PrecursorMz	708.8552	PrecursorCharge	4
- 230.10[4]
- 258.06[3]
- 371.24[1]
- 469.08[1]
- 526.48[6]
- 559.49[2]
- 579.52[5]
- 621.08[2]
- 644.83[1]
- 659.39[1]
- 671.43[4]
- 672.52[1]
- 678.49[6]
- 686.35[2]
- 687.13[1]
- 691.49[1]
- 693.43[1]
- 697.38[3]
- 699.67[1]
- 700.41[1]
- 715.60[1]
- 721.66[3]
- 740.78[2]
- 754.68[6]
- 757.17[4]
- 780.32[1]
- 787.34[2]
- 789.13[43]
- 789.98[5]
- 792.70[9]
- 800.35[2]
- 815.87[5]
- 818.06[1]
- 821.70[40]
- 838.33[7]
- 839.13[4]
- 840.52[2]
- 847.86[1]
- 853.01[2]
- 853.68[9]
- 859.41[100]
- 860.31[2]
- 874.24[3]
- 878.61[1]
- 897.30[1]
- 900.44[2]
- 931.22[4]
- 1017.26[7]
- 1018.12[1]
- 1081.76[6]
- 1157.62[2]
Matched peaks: a2 (230.10), b2 (258.06), y13^3+ (526.48), y14^3+ (559.49), b6 (671.43), b6 isotope (672.52), y18^3+ (678.49), y19^3+ (721.66), y20^3+ (754.68), y13^2+ (789.13), y21^3+ (792.70), y22^3+ (821.70), y14^2+ (838.33), y23^3+ (859.41), y18^2+ (1017.26), y19^2+ (1081.76), b11 (1157.62)
Rank 1: [+57.0215]-SLLSNVEGDNAVPM[+15.9949]QHNNRPTQPLK, uncertain; alternatively [+57.0215]-SLLSNVEGDNAVPMQHNNRP[+15.9949]TQPLK, outside chance; alternatively [+57.0215]-SLLSNVEGDNAVPMQHNNRPTQP[+15.9949]LK, outside chance
The site of the modification is ambiguous.
Precursor neutral mass: 2831.392 Da

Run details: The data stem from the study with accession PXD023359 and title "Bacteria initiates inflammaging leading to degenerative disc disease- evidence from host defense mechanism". Sample origin: Homo sapiens. Recorded for this sample: clinical group: degenerated disc. Digested with trypsin. MS2 spectra: CID, acquired on LTQ Orbitrap Velos. Fragment tolerance: 0.5 m/z.